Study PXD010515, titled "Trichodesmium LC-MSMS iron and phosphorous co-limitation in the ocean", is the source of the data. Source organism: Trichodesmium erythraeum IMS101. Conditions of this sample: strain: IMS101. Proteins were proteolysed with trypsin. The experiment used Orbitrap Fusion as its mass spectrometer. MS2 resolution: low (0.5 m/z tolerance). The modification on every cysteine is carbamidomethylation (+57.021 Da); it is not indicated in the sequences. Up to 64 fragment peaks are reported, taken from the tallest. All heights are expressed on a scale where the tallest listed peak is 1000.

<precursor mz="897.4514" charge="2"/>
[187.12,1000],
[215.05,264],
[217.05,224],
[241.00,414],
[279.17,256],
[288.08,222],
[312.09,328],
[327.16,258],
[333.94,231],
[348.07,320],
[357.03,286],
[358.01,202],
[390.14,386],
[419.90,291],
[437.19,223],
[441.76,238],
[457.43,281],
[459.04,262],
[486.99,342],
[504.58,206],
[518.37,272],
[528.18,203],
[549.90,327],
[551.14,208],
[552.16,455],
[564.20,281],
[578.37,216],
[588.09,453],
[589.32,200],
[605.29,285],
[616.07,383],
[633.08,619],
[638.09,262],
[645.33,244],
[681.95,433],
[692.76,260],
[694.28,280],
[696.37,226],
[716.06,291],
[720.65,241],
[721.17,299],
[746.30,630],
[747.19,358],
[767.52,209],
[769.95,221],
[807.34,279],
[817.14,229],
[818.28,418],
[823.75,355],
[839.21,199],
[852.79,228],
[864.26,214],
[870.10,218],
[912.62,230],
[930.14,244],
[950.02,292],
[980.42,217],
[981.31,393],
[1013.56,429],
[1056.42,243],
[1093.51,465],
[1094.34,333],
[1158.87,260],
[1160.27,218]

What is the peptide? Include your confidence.
TIEEDIIYAIQDWGK (almost certain, 99%)

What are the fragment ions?
390.14: y3; 633.08: y5; 746.30: y6; 980.42: y8; 1093.51: y9; 215.05: b2; 588.09: b5; 187.12: a2; 747.19: y6 isotope; 1094.34: y9 isotope

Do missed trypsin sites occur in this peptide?
No.

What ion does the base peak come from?
The peak at m/z 187.12 belongs to a2, i.e. the first 2 residues (TI), charge 1+, minus CO.

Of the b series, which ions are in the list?
b2 and b5.